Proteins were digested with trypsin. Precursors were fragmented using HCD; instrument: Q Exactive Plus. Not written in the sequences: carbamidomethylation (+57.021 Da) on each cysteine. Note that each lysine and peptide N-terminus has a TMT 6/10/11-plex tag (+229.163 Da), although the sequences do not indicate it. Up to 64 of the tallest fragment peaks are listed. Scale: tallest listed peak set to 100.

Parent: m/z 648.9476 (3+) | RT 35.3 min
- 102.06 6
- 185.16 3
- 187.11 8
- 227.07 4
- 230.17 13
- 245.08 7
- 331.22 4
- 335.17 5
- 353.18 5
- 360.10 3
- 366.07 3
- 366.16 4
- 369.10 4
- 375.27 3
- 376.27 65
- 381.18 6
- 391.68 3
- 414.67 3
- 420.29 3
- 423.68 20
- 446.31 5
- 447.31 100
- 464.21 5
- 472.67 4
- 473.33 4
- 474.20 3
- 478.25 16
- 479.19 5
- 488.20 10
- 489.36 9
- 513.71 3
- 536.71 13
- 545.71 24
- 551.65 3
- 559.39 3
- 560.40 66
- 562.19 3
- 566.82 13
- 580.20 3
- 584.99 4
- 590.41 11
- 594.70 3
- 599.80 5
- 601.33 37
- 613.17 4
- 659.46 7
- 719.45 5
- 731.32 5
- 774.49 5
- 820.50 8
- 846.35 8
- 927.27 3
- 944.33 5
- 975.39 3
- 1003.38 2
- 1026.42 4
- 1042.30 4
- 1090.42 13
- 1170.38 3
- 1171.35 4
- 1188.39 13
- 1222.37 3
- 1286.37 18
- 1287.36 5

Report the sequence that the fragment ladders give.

From precursor m/z 648.9476 and charge 3+, the neutral mass comes to 1943.821 Da.

y ladder (C-terminus first), start = water + proton (19.018):
y1 376.27: +357.25 = K(+229.16)
y2 447.31: +71.04 = A
y3 560.40: +113.09 = L/I
y4 659.46: +99.06 = V
y5 774.49: +115.03 = D
What remains between the final y ion and the whole peptide (MH+)? 1170.34 = a gap, left open

Take a proton (1.007) as the start and read the b series from the N-terminus:
b1 331.22: +330.21 = T with the terminal +229.16
b2 478.25: +147.03 = M(+15.99)
b(n) 927.27: +449.02 = a gap, left open
b(n) 1042.30: +115.03 = D
b(n) 1286.37: +244.07 = tentatively D + E, or M(+15.99) + P, order unknown

Between the cleavages of b 1042.30 and y 774.49, by the precursor mass: 129.05 = E

Putting the steps together: TM(+15.99)[gap 449.02]DEDVLAK. This is not a full sequence. I and L are not distinguished.

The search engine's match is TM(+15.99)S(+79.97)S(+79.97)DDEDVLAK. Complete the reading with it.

449.02 = S(+79.97)S(+79.97)D (calculated 449.024)
The peptide's calculated mass is 1943.824 Da.

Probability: 99%
Peaks accounted for: 447.31 is y2; 560.40 is y3; 376.27 is y1; 1286.37 is b8; 478.25 is b2; 230.17 is tag ion; 1188.39 is b8-H3PO4; 659.46 is y4; 245.08 is internal DE; 102.06 is imm E; 774.49 is y5; 944.33 is b6-H3PO4; 331.22 is b1; 227.07 is internal DE-H2O; 1042.30 is b6; 927.27 is b5; 1222.37 is b8-CH4SO; 360.10 is internal DDE